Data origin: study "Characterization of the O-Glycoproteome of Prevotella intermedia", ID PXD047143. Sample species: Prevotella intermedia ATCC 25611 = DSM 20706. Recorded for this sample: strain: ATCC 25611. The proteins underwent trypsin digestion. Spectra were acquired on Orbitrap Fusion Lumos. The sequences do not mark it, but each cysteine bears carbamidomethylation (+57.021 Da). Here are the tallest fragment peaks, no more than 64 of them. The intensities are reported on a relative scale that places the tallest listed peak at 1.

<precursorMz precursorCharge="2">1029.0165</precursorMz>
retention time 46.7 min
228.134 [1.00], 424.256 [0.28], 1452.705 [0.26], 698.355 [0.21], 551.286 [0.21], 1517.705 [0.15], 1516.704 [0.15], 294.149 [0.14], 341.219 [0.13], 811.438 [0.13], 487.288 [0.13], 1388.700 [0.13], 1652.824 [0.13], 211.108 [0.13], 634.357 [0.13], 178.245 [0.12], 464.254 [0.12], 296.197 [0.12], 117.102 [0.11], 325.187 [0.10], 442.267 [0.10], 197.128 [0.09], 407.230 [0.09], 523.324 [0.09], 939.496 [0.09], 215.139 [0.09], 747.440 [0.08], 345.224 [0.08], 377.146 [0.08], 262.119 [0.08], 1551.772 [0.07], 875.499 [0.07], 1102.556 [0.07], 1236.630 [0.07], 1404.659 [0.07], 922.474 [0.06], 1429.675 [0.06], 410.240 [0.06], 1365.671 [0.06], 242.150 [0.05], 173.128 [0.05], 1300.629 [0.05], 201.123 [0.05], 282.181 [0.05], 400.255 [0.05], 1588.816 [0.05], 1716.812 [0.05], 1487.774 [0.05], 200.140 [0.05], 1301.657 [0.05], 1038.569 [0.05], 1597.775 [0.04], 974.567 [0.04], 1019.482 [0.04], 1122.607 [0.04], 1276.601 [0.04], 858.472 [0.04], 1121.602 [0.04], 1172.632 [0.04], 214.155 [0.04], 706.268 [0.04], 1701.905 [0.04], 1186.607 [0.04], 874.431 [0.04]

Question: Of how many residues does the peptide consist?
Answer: Number of residues: 18.

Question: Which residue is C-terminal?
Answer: K, that is, lysine.

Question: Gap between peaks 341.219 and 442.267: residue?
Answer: The gap comes to 101.048. The residue that fits is threonine (T), residue mass 101.048.

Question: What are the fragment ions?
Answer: 173.128 TV-CO internal, 197.128 IT-H2O internal, 200.140 a2+, 201.123 TV internal, 211.108 b2-NH3+, 214.155 QI-CO internal, 215.139 IT internal, 228.134 b2+, 242.150 QI internal, 294.149 y2+, 341.219 b3+, 400.255 y4-CH4SO+, 407.230 y3+, 424.256 b4-H2O+, 442.267 b4+, 464.254 y4+, 487.288 y5-CH4SO+, 523.324 b5-H2O+, 551.286 y5+, 634.357 y6-CH4SO+, 698.355 y6+, 747.440 y7-CH4SO+, 811.438 y7+, 875.499 y8-CH4SO+, 922.474 y8-NH3+, 939.496 y8+, 974.567 y9-CH4SO+, 1019.482 b9+, 1038.569 y9+, 1121.602 y10-CH4SO+, 1122.607 y10-CH4SO+ isotope, 1236.630 y11-CH4SO+, 1300.629 y11+, 1365.671 y12-CH4SO+, 1429.675 y12+, 1452.705 y13-CH4SO+, 1516.704 y13+, 1517.705 y13+ isotope, 1551.772 y14-CH4SO+, 1597.775 y14-H2O+, 1652.824 y15-CH4SO+, 1716.812 y15+

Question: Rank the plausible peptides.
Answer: VQITVSEDM[Oxidation]VQLFSGIM[Oxidation]K (firm)

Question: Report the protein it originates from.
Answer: CPBP family intramembrane metalloprotease (CTI18_03365, A0A2G8IAH2), residues 121 to 138; the same sequence is also encoded elsewhere (other genes: 7).

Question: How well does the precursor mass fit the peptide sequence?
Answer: A theoretical m/z of 1029.0183 puts the error at -1.8 ppm.